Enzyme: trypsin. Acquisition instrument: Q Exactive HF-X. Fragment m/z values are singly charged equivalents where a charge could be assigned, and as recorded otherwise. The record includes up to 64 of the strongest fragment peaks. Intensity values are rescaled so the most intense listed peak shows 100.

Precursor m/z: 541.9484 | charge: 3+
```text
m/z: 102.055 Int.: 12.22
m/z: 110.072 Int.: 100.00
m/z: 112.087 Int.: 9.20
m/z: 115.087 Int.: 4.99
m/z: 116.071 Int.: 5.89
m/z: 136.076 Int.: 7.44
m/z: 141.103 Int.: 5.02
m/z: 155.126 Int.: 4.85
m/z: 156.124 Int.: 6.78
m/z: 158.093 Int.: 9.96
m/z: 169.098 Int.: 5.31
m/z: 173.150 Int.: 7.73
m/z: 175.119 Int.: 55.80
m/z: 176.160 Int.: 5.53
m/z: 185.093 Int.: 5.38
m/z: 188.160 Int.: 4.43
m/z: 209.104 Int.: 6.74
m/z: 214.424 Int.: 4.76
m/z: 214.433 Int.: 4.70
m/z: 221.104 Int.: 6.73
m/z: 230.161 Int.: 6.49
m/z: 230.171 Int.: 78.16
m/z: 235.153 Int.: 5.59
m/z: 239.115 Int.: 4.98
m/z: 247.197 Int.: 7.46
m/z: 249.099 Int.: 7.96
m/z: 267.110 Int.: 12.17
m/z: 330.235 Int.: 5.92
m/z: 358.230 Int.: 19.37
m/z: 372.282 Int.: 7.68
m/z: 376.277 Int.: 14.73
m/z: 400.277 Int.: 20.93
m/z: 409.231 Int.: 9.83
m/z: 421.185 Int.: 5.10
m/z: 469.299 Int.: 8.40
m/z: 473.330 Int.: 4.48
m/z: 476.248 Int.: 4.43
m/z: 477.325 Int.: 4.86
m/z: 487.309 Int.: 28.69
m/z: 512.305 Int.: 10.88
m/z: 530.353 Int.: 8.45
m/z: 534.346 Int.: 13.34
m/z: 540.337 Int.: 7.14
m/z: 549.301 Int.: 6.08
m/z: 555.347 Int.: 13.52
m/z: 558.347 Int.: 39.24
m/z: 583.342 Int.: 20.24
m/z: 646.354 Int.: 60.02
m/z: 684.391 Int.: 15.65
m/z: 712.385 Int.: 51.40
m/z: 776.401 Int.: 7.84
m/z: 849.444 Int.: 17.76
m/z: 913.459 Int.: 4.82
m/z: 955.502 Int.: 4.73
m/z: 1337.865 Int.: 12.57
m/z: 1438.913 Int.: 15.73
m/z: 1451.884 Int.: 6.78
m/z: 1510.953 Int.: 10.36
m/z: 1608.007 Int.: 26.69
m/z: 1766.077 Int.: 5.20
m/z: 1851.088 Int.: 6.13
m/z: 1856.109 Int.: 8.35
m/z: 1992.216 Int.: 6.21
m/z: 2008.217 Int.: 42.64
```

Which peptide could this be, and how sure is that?
(+229.16)-GAPGAEHEPSLSSR (very strong, 99%)

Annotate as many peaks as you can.
y1 (175.119), y5 (549.301), y6 (646.354), b2 (358.230), b4 (512.305), b5 (583.342), b6 (712.385), b7 (849.444), y1-17 (158.093), a2 (330.235), a5 (555.347), a6 (684.391), imm(E) (102.055), imm(H) (110.072), imm(R-17) (112.087), tag ion (230.171)

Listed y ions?
y1, y5 and y6.